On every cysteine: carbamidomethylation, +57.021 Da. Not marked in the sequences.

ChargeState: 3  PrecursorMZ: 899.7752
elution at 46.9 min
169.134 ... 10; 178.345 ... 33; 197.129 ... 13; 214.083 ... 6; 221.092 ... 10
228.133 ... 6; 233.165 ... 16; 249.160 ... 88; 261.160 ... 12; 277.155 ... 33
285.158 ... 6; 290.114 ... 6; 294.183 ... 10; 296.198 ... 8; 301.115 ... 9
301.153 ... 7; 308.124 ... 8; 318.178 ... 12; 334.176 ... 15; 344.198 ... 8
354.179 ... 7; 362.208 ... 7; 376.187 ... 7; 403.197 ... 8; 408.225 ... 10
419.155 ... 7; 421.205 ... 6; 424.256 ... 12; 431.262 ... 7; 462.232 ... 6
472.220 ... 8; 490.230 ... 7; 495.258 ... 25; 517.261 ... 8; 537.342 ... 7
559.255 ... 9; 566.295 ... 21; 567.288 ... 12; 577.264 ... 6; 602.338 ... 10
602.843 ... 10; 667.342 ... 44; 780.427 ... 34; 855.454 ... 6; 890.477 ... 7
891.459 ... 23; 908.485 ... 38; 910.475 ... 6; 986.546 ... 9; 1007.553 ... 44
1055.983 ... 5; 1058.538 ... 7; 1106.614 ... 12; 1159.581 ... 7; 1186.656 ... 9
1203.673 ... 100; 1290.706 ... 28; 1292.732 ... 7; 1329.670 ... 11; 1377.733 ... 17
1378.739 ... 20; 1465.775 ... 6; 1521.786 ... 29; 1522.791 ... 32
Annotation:
y3	318.178
y4	431.262
b2	261.160
b3	362.208
y3-NH3	301.153
b3-H2O	344.198
a2	233.165
Peptide: IFTLSEVSEHNQAHDCWIVINGK
Confidence in the match: 0.60
Also possible: none in contention
Observed mass: 2696.304 Da

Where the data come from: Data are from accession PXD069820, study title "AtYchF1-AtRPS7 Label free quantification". The sample was obtained from Arabidopsis thaliana. Label-free proteomics of Arabidopsis seedlings overexpressing AtYchF1 or AtRPS7 in their respective knockdown mutant backgrounds. Lines expressing interaction-deficient mutant forms are included to assess the functional significance of the YchF1–RPS7 interaction, with Columbia wild type as a control. Sample conditions: material: whole seedlings; time: 11 days old. enzyme=trypsin. Fragment spectra were generated by HCD and measured on Orbitrap Fusion Lumos.